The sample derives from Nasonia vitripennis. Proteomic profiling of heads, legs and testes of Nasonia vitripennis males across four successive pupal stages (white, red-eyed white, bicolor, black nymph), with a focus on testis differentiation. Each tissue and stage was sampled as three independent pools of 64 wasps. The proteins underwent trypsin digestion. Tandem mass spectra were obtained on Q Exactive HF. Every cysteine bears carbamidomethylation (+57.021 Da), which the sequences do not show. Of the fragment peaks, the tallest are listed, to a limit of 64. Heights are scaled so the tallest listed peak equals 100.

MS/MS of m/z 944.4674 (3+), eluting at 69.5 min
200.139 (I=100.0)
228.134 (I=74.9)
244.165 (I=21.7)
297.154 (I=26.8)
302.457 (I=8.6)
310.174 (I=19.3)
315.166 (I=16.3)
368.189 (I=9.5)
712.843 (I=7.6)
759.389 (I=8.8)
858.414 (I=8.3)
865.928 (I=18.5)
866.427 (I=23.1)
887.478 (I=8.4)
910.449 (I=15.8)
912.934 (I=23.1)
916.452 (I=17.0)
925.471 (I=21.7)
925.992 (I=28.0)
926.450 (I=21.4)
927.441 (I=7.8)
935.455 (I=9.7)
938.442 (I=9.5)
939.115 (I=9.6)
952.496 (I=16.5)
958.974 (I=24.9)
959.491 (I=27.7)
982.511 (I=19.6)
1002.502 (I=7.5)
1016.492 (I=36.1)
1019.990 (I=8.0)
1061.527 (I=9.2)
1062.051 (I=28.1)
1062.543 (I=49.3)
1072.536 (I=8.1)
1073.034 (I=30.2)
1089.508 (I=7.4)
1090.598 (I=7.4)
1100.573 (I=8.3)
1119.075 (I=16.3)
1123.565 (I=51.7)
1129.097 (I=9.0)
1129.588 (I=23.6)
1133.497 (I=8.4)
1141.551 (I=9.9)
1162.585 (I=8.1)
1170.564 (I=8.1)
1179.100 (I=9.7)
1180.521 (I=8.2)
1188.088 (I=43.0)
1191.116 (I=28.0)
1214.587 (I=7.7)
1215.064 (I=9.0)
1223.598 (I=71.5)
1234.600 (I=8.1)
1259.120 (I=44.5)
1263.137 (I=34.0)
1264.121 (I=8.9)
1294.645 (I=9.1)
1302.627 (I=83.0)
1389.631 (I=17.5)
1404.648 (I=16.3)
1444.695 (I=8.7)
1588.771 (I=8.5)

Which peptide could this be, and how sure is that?
NLSAAETLDSVAAAKEEEDKLEDQVR - 0.99

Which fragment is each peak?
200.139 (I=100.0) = a2
228.134 (I=74.9) = b2
244.165 (I=21.7) = unassigned
297.154 (I=26.8) = b3-H2O
302.457 (I=8.6) = unassigned
310.174 (I=19.3) = unassigned
315.166 (I=16.3) = b3
368.189 (I=9.5) = b4-H2O
712.843 (I=7.6) = unassigned
759.389 (I=8.8) = y6
858.414 (I=8.3) = unassigned
865.928 (I=18.5) = y15++
866.427 (I=23.1) = y15++ isotope
887.478 (I=8.4) = y7
910.449 (I=15.8) = unassigned
912.934 (I=23.1) = unassigned
916.452 (I=17.0) = unassigned
925.471 (I=21.7) = unassigned
925.992 (I=28.0) = unassigned
926.450 (I=21.4) = unassigned
927.441 (I=7.8) = unassigned
935.455 (I=9.7) = unassigned
938.442 (I=9.5) = unassigned
939.115 (I=9.6) = unassigned
952.496 (I=16.5) = unassigned
958.974 (I=24.9) = y17++
959.491 (I=27.7) = unassigned
982.511 (I=19.6) = unassigned
1002.502 (I=7.5) = y8
1016.492 (I=36.1) = y18++
1019.990 (I=8.0) = unassigned
1061.527 (I=9.2) = unassigned
1062.051 (I=28.1) = unassigned
1062.543 (I=49.3) = unassigned
1072.536 (I=8.1) = unassigned
1073.034 (I=30.2) = y19++
1089.508 (I=7.4) = unassigned
1090.598 (I=7.4) = unassigned
1100.573 (I=8.3) = unassigned
1119.075 (I=16.3) = unassigned
1123.565 (I=51.7) = y20++
1129.097 (I=9.0) = unassigned
1129.588 (I=23.6) = unassigned
1133.497 (I=8.4) = unassigned
1141.551 (I=9.9) = unassigned
1162.585 (I=8.1) = unassigned
1170.564 (I=8.1) = unassigned
1179.100 (I=9.7) = unassigned
1180.521 (I=8.2) = unassigned
1188.088 (I=43.0) = y21++
1191.116 (I=28.0) = unassigned
1214.587 (I=7.7) = y22-H2O++
1215.064 (I=9.0) = y22-NH3++
1223.598 (I=71.5) = y22++
1234.600 (I=8.1) = unassigned
1259.120 (I=44.5) = y23++
1263.137 (I=34.0) = unassigned
1264.121 (I=8.9) = unassigned
1294.645 (I=9.1) = unassigned
1302.627 (I=83.0) = y24++
1389.631 (I=17.5) = y11
1404.648 (I=16.3) = unassigned
1444.695 (I=8.7) = unassigned
1588.771 (I=8.5) = y13

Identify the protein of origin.
Helicase SKI2W (A0A7M7T7Q7), residues 545 to 570.

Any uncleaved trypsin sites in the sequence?
2, located after K15 and K20.

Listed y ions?
y6, y7, y8, y11, y13, y15, y17, y18, y19, y20, y21, y22, y23 and y24.

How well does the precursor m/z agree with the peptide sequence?
The theoretical value, m/z 944.4684, yields a relative error of -1.0 ppm.